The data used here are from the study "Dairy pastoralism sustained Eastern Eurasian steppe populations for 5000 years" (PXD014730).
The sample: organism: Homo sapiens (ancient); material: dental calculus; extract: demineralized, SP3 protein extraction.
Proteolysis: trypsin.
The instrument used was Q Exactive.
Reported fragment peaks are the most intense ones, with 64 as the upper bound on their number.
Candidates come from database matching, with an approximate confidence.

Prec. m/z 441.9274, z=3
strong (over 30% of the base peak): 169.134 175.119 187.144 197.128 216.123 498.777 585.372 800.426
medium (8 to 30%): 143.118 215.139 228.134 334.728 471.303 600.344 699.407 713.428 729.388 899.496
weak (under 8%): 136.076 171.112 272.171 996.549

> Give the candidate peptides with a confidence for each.
LTIPVAEEAKPR - 99%

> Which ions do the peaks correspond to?
m/z 143.12: internal VA-CO
m/z 171.11: internal VA
m/z 175.12: y1
m/z 187.14: a2
m/z 197.13: b2-H2O
m/z 215.14: b2
m/z 272.17: y2
m/z 471.30: y4
m/z 498.78: y9++
m/z 600.34: y5
m/z 729.39: y6
m/z 800.43: y7
m/z 899.50: y8
m/z 996.55: y9

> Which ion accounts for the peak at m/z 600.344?
m/z 600.344 is y5: the last 5 residues (EAKPR), charge 1+.

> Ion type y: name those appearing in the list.
y1, y2, y4, y5, y6, y7, y8 and y9.

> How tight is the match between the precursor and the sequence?
From the calculated m/z, 441.9259, an error of +3.4 ppm follows.

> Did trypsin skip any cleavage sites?
It has none.